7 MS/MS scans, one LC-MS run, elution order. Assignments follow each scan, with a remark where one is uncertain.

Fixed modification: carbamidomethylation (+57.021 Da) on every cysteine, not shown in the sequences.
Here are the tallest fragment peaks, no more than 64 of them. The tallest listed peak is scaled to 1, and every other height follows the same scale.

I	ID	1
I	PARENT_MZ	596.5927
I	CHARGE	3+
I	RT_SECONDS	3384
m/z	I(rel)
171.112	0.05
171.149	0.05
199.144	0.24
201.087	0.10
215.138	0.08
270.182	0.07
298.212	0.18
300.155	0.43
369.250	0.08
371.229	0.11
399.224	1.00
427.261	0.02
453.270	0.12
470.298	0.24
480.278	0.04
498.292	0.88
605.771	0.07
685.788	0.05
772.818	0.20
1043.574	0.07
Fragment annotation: a2 = 215.14 | y10^2+ = 605.77 | y11^2+ = 685.79 | y13^2+ = 772.82
Proposed sequence: EISSCSNCGDFQARR with an M+1 precursor
Certainty: weak, 60%

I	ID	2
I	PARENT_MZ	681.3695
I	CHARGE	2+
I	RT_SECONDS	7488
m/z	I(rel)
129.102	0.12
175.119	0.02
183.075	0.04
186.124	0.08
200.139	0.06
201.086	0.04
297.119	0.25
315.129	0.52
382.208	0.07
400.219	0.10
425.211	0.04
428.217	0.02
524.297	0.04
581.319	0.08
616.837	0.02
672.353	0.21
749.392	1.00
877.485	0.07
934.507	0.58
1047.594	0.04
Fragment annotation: y1 = 175.12 | b2-H2O = 183.08 | int(GK) = 186.12 | b2 = 201.09 | b3-H2O = 297.12 | b3 = 315.13 | a4 = 400.22 | y3 = 425.21 | b4 = 428.22 | y9^2+ = 524.30 | y10^2+ = 581.32 | y11^2+ = 616.84 | precursor-H2O^2+ = 672.35 | y6 = 749.39 | y7 = 877.49 | y8 = 934.51 | y9 = 1047.59
Proposed sequence: EANIGKPQVSYR
Certainty: strong, 90%
Modifications: none
Share of listed intensity explained: 92%
Cleavage: one end was not made by the enzyme

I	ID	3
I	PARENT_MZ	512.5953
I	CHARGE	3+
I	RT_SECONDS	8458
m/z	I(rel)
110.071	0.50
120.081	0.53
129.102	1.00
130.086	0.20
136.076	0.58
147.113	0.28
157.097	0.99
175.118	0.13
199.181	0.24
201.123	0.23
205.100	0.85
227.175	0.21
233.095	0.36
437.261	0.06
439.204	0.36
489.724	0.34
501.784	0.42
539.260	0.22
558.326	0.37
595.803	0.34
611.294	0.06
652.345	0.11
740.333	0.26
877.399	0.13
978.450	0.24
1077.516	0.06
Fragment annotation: Imm-H = 110.07 | Imm-F = 120.08 | y1 = 175.12 | int(II-CO) = 199.18 | int(VT) = 201.12 | a2 = 205.10 | int(II) = 227.18 | b2 = 233.10 | y7^2+ = 439.20 | y8^2+ = 489.72 | y9^2+ = 539.26 | b5 = 558.33 | y10^2+ = 595.80 | y5 = 611.29 | y11^2+ = 652.35 | y6 = 740.33 | y7 = 877.40 | y8 = 978.45 | y9 = 1077.52
Proposed sequence: TMIIVTHEMSFAR
Certainty: weak, 45%
Other candidates: TMLLVTHEMSFAR, weak, 45%; TMILVTHEM[+15.9949]AFAR, very weak, 10%

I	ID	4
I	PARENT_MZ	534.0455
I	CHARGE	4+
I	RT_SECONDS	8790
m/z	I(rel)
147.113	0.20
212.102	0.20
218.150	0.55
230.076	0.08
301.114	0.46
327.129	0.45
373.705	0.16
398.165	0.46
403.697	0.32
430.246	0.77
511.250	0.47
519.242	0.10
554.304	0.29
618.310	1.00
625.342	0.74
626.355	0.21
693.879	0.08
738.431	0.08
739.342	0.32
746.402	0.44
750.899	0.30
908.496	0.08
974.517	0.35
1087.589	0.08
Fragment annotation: no assignments
Proposed sequence: no peptide assigned

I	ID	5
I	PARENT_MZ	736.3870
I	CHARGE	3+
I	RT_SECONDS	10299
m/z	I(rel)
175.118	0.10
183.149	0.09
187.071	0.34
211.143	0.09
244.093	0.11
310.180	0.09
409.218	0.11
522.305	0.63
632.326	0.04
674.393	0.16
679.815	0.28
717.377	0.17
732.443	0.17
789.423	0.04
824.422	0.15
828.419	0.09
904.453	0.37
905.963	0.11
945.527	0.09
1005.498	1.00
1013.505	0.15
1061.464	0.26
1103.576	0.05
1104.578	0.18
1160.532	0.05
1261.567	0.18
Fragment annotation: y1 = 175.12 | int(IP-CO) = 183.15 | int(IP) = 211.14 | int(DQ) = 244.09 | b6^2+ = 310.18 | b4 = 409.22 | b5 = 522.31 | y6 = 674.39 | b7 = 732.44 | y7 = 789.42 | y8 = 904.45 | y9 = 1005.50 | b11 = 1103.58 | y10 = 1104.58
Proposed sequence: HTAVIPIAGDQVTN[+0.9840]DIAMALR
Certainty: very strong, 99%
Modifications: deamidation on N14
Share of listed intensity explained: 62%

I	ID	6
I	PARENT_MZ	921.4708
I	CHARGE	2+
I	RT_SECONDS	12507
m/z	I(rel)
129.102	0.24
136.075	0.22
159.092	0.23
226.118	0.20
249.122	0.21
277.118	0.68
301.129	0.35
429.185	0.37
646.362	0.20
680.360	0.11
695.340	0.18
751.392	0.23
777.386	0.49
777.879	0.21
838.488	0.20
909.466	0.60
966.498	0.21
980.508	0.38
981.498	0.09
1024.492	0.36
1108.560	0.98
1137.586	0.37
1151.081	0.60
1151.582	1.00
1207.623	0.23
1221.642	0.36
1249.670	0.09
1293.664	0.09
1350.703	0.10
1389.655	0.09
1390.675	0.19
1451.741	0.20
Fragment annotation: Imm-Y = 136.08 | a2 = 249.12 | b2 = 277.12 | y7 = 909.47 | y8 = 980.51 | y9 = 1108.56 | y10 = 1221.64 | y11 = 1350.70 | y12 = 1451.74
Proposed sequence: FELTEIQADYILETR with an M+1 precursor
Certainty: very strong, 99%
Modifications: none
Share of listed intensity explained: 37%

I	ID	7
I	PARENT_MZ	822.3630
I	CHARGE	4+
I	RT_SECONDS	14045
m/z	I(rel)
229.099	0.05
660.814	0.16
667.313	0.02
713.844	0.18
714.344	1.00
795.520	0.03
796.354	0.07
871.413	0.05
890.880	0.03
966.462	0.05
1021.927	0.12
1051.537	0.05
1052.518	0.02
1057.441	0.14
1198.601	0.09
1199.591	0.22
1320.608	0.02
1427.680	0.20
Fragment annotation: y12-NH3^2+ = 796.35 | b9 = 871.41 | y14^2+ = 890.88 | y16^2+ = 1021.93 | y17^2+ = 1057.44
Proposed sequence: QAVLDTGADMGIAFDGDFDRCFFFDNQGR with an M+1 precursor
Certainty: weak, 60%

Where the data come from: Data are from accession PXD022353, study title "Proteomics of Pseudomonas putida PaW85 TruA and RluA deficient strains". Sample species: Pseudomonas putida KT2440. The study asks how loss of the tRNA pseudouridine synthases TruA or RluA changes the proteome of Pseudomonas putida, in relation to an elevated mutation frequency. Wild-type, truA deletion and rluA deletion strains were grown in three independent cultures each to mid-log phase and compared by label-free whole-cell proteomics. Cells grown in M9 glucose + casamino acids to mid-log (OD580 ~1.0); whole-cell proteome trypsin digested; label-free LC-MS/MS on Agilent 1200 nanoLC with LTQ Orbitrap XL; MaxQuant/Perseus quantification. Experimental condition: strain: PaW85 (KT2440 isogenic); material: whole cells; genotype: truA deletion; medium: M9 glucose + casamino acids; time: mid-log phase. The sample was digested using trypsin. Source instrument: LTQ Orbitrap XL.